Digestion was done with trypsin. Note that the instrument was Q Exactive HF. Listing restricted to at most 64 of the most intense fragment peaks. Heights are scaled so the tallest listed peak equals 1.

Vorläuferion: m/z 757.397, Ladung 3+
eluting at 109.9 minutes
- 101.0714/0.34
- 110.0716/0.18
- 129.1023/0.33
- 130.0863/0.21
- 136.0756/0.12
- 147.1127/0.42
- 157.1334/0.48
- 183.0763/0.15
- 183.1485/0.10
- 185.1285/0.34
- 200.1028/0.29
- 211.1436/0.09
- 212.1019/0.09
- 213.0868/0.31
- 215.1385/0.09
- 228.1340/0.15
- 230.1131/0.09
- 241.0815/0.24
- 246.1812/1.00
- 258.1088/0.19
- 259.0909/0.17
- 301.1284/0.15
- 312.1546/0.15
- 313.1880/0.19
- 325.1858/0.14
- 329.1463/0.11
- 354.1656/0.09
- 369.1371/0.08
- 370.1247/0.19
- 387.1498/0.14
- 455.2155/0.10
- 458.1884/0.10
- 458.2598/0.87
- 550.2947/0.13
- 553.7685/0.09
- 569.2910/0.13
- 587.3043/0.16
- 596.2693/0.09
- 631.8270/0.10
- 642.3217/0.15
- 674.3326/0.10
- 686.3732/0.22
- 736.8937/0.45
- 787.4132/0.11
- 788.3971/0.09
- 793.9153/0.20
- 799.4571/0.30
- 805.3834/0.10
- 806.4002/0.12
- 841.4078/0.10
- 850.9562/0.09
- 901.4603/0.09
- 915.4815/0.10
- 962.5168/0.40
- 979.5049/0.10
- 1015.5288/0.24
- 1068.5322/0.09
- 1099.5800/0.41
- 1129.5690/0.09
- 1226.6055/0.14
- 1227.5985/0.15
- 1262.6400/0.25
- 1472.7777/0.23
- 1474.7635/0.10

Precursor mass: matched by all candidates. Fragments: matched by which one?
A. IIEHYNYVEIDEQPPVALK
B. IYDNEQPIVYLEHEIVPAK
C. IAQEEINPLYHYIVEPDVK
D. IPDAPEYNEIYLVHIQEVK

Best fit: C
b and y ions that find a matching peak: 1 for A, 1 for B, 17 for C and 3 for D.

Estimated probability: 0.99
Assigned peaks: 101.0714 = immonium Q, 110.0716 = immonium H, 129.1023 = y1-18, 130.0863 = y1-17, 136.0756 = immonium Y, 147.1127 = y1, 157.1334 = a2, 183.1485 = int. PL-28, 185.1285 = b2, 200.1028 = int. AQ, 211.1436 = int. PL, 212.1019 = int. NP, 213.0868 = int. PD, 228.1340 = int. IN, 230.1131 = int. QE-28, 241.0815 = int. EE-18, 246.1812 = y2, 258.1088 = int. QE, 259.0909 = int. EE, 301.1284 = int. YH, 312.1546 = int. PDV, 313.1880 = b3, 325.1858 = int. INP, 329.1463 = int. AQE, 387.1498 = int. QEE, 458.1884 = int. AQEE, 458.2598 = y4, 550.2947 = y9(2+), 569.2910 = y5-18, 587.3043 = y5, 631.8270 = y10(2+), 674.3326 = int. PLYHY, 686.3732 = y6, 736.8937 = y12(2+), 787.4132 = int. PLYHYI, 793.9153 = y13(2+), 799.4571 = y7, 962.5168 = y8, 979.5049 = y16(2+), 1099.5800 = y9, 1262.6400 = y10, 1472.7777 = y12